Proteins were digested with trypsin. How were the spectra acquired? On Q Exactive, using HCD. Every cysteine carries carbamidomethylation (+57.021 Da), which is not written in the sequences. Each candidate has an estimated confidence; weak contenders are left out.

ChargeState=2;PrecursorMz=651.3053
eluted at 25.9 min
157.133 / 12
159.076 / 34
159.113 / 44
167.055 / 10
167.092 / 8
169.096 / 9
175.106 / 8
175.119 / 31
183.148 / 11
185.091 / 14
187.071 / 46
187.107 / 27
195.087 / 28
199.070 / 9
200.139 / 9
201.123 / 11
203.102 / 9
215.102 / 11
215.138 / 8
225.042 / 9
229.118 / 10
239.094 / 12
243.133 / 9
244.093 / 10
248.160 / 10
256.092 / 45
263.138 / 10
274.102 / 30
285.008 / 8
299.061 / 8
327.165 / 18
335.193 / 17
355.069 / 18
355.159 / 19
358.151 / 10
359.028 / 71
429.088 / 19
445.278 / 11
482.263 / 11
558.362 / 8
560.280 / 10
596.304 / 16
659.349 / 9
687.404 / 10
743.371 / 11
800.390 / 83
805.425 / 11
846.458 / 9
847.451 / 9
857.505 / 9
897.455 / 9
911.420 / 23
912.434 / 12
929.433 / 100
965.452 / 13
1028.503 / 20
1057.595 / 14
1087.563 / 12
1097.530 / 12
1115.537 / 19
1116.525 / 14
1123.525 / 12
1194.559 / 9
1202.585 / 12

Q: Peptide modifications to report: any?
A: No, none.

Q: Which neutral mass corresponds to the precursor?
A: 1300.596 Da, from (m/z − 1.00728) × 2.

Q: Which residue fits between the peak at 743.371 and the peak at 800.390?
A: Spacing 57.019 -> glycine (G), residue mass 57.021.

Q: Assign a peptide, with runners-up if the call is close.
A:
* GESVEGFNFSTK, secure

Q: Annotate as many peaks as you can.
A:
* 929.43 = y8
* 800.39 = y7
* 187.07 = b2
* 256.09 = b3-18
* 159.11 = int SV-28
* 159.08 = a2
* 274.10 = b3
* 187.11 = int SV
* 911.42 = y8-18
* 1028.50 = y9
* 1115.54 = y10
* 355.16 = b4-18
* 335.19 = y3
* 596.30 = y5
* 1097.53 = y10-18
* 743.37 = y6
* 201.12 = int VE-28
* 482.26 = y4
* 229.12 = int VE
* 248.16 = y2
* 169.10 = int SV-18

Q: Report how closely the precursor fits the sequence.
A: The error is +1.9 ppm relative to the theoretical m/z of 651.3040.

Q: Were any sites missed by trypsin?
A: No site was missed.

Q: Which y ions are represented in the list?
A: y2, y3, y4, y5, y6, y7, y8, y9 and y10.

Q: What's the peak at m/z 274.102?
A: Ion b3 is the peak at m/z 274.102: the first 3 residues (GES), charge 1+.